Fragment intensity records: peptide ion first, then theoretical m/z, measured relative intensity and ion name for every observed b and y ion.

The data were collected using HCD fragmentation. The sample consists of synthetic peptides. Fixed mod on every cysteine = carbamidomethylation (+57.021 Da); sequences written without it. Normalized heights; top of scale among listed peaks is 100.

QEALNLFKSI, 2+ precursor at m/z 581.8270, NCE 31
1) (132.102,38) (y(1))
2) (219.134,62) (y(2))
3) (258.108,43) (b(2))
4) (329.146,39) (b(3))
5) (347.229,100) (y(3))
6) (494.297,55) (y(4))
7) (516.280,23) (b(9)++)
8) (607.381,29) (y(5))
9) (721.424,57) (y(6))
10) (816.425,10) (b(7))
11) (834.508,17) (y(7))
12) (905.545,45) (y(8))
13) (1034.588,13) (y(9))

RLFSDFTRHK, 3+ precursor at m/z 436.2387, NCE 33
1) (147.113,18) (y(1))
2) (220.640,1) (y(3)++)
3) (270.192,20) (b(2))
4) (271.164,2) (y(4)++)
5) (284.172,6) (y(2))
6) (344.698,13) (y(5)++)
7) (402.212,1) (y(6)++)
8) (417.261,21) (b(3))
9) (440.273,10) (y(3))
10) (445.728,1) (y(7)++)
11) (504.293,18) (b(4))
12) (512.272,37) (b(8)++)
13) (519.262,2) (y(8)++)
14) (541.320,35) (y(4))
15) (575.804,1) (y(9)++)
16) (580.802,13) (b(9)++)
17) (619.320,100) (b(5))
18) (688.389,14) (y(5))
19) (766.388,8) (b(6))
20) (803.416,7) (y(6))
21) (867.436,5) (b(7))
22) (890.448,5) (y(7))
23) (1023.537,3) (b(8))
24) (1037.516,1) (y(8))

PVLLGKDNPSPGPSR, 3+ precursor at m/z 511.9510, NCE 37
1) (175.119,17) (y(1))
2) (197.128,52) (b(2))
3) (257.143,9) (y(5)++)
4) (310.213,18) (b(3))
5) (349.185,3) (y(7)++)
6) (359.204,6) (y(3))
7) (416.225,12) (y(4))
8) (513.278,100) (y(5))
9) (527.767,9) (y(10)++)
10) (556.278,16) (y(11)++)
11) (600.310,16) (y(6))
12) (612.820,10) (y(12)++)
13) (669.362,11) (y(13)++)
14) (697.363,46) (y(7))
15) (718.896,4) (y(14)++)
16) (811.406,20) (y(8))
17) (926.433,21) (y(9))
18) (1111.549,13) (y(11))

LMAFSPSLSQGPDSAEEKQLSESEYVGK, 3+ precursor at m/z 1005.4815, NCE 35
1) (147.113,20) (y(1))
2) (204.134,51) (y(2))
3) (245.132,100) (b(2))
4) (303.203,36) (y(3))
5) (316.169,67) (b(3))
6) (466.266,32) (y(4))
7) (682.341,25) (y(6))
8) (811.383,12) (y(7))
9) (898.415,33) (y(8))
10) (976.958,22) (y(18)++)
11) (1011.499,25) (y(9))
12) (1084.503,20) (y(20)++)
13) (1139.558,17) (y(10))
14) (1233.088,22) (y(23)++)
15) (1396.695,15) (y(12))

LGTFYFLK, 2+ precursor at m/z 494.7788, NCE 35
1) (147.113,100) (y(1))
2) (171.113,43) (b(2))
3) (260.197,30) (y(2))
4) (407.265,33) (y(3))
5) (570.329,35) (y(4))
6) (717.397,30) (y(5))
7) (729.361,10) (b(6))
8) (818.445,30) (y(6))
9) (875.466,67) (y(7))

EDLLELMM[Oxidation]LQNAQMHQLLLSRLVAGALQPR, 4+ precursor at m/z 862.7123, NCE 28
1) (175.119,9) (y(1))
2) (245.077,68) (b(2))
3) (272.172,6) (y(2))
4) (358.161,98) (b(3))
5) (471.245,20) (b(4))
6) (584.352,18) (y(5))
7) (600.288,31) (b(5))
8) (640.893,9) (y(12)++)
9) (701.405,11) (y(19)+++)
10) (712.410,14) (y(7))
11) (739.420,24) (y(20)+++)
12) (753.978,10) (y(14)++)
13) (782.106,38) (y(21)+++)
14) (818.007,22) (y(15)++)
15) (819.801,45) (y(22)+++)
16) (844.412,8) (b(7))
17) (868.812,16) (y(23)+++)
18) (886.536,36) (y(16)++)
19) (912.492,66) (y(24)+++)
20) (912.813,100) (b(23)+++)
21) (936.492,9) (b(24)+++)
22) (950.187,42) (y(25)+++)
23) (952.057,16) (y(17)++)
24) (993.201,41) (y(26)+++)
25) (1016.086,25) (y(18)++)
26) (1030.896,12) (y(27)+++)
27) (1051.604,25) (y(19)++)
28) (1059.559,9) (b(28)+++)
29) (1108.626,42) (y(20)++)
30) (1172.655,54) (y(21)++)

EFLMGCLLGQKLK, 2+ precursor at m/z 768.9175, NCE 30
1) (147.113,19) (y(1))
2) (260.197,17) (y(2))
3) (277.118,80) (b(2))
4) (390.202,37) (b(3))
5) (573.372,35) (y(5))
6) (630.862,23) (y(11)++)
7) (686.456,14) (y(6))
8) (1016.592,100) (y(9))
9) (1147.633,73) (y(10))
10) (1149.543,13) (b(10))
11) (1260.717,19) (y(11))

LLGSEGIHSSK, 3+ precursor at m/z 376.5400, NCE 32
1) (147.113,27) (y(1))
2) (227.175,19) (b(2))
3) (229.622,8) (y(4)++)
4) (234.145,22) (y(2))
5) (314.674,9) (y(6)++)
6) (321.177,56) (y(3))
7) (379.196,10) (y(7)++)
8) (422.712,42) (y(8)++)
9) (451.222,37) (y(9)++)
10) (458.236,74) (y(4))
11) (507.764,8) (y(10)++)
12) (571.320,16) (y(5))
13) (628.341,100) (y(6))
14) (757.384,42) (y(7))
15) (844.416,18) (y(8))
16) (901.437,31) (y(9))